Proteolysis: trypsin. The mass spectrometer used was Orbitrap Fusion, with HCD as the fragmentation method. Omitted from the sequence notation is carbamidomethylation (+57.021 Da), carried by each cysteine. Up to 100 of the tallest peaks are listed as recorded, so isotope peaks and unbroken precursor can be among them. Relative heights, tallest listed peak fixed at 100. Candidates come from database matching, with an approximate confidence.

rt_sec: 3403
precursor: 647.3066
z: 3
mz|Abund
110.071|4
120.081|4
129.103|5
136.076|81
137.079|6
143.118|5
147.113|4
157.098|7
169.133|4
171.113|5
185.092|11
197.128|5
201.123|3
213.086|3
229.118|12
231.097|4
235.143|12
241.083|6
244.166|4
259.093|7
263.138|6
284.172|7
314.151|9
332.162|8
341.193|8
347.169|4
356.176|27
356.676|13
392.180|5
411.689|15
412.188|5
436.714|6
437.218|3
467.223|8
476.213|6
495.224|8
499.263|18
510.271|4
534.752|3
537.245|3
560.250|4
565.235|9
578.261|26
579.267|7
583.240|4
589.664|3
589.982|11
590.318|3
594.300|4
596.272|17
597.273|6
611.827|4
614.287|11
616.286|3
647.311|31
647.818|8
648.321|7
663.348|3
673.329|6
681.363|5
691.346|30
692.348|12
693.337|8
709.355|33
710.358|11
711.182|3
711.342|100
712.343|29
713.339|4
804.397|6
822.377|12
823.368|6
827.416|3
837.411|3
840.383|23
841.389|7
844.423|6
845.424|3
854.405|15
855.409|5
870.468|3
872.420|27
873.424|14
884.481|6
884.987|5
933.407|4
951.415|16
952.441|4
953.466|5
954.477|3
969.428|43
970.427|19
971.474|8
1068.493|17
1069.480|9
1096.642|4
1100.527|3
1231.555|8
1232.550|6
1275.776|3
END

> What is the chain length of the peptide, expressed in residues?
It has 17 residues.

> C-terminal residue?
Lysine, K.

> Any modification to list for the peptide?
Nope.

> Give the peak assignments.
y7 711.342
immonium Y 136.076
y9 969.428
b6 709.355
p+++ 647.311
b6-H2O 691.346
y7 iso1 712.343
b7 872.420
y7++ 356.176
b5-H2O 578.261
y8 840.383
y9 iso1 970.427
y5 499.263
y10 1068.493
b5 596.272
y9-H2O 951.415
y8-H2O++ 411.689
b7-H2O 854.405
b7 iso1 873.424
y7++ iso1 356.676
b6-H2O iso1 692.348
VE internal 229.118
y8-H2O 822.377
YV-CO internal 235.143
y6 614.287
b2 185.092
b6 iso1 710.358
PDSAGH internal 565.235
b3-H2O 314.151
b4 495.224
y3 341.193
y7-H2O 693.337
b3 332.162
y11 1231.555
y2 284.172
b5-H2O iso1 579.267
y8 iso1 841.389
EE internal 259.093
a2 157.098
immonium Y iso1 137.079
EE-H2O internal 241.083
y9-H2O++ 476.213
YV internal 263.138
y11 iso1 1232.550
b5 iso1 597.273
a7 844.423
b8-H2O 953.466
YVE internal 392.180
a6 681.363
FYT internal 412.188
b7-H2O iso1 855.409
y1-H2O 129.103
y1 147.113
EE-CO internal 231.097
immonium F 120.081
immonium H 110.071
y7-H2O++ 347.169
VE-CO internal 201.123
PD internal 213.086
y11++ 616.286
y10++ 534.752
b8-H2O iso1 954.477
a7 iso1 845.424
b9 1100.527

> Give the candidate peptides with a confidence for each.
PSFYTIYVEEPDSAGHK
Confidence: confident
Alternatives: none